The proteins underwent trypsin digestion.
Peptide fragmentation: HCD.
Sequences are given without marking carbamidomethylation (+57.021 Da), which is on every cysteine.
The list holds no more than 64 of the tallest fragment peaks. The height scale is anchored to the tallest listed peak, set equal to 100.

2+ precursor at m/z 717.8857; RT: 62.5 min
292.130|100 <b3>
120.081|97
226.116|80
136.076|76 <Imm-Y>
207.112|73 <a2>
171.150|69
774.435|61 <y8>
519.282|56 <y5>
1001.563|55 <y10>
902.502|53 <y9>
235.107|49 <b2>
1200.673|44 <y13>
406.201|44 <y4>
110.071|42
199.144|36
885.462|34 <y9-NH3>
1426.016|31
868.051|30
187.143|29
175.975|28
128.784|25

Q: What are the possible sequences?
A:
1. AYGAAVQAAILSGDK [99%]

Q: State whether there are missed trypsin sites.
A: None.

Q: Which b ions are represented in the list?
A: b2 and b3.

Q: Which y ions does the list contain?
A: y4, y5, y8, y9, y10 and y13.

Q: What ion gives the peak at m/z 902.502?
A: The m/z 902.502 peak is y9, meaning the last 9 residues (QAAILSGDK), charge 1+.